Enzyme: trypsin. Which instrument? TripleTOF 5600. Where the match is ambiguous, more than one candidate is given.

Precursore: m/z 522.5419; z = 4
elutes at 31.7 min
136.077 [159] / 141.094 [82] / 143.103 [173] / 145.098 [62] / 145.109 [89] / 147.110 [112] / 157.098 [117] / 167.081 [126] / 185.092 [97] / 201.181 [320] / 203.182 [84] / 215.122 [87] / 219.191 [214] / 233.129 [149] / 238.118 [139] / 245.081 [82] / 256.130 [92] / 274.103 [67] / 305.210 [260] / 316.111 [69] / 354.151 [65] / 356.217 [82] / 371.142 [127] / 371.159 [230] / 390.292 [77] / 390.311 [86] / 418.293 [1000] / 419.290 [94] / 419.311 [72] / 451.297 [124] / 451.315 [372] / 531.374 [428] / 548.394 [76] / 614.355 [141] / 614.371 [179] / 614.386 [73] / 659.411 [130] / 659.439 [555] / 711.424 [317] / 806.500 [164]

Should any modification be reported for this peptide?
Yes. The peptide carries the following: an iTRAQ 8-plex tag on the N-terminus and an iTRAQ 8-plex tag on K13.

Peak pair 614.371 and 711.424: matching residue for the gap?
Subtraction gives 97.053, which matches the residue mass of proline (P) (97.053).

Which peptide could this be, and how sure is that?
(+304.21)-LLQFPSADEAPYK(+304.21) (confident)

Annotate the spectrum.
451.315 → y1
614.371 → y2
711.424 → y3
356.217 → y3^2
418.293 → b1
531.374 → b2
659.439 → b3
806.500 → b4
390.292 → a1
157.098 → int PS-CO
167.081 → int PS-H2O
185.092 → int PS
274.103 → int SAD
316.111 → int ADE
136.077 → Imm-Y
305.210 → whole tag

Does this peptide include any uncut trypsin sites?
None were missed.

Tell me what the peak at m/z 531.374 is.
What appears at m/z 531.374 is b2, namely the first 2 residues (LL), charge 1+.

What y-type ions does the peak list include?
y1, y2 and y3.

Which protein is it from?
5-oxoprolinase (Ahy_B10g101217, A0A444WYV4), residues 903 to 915; the same sequence is also encoded elsewhere (other genes: 1).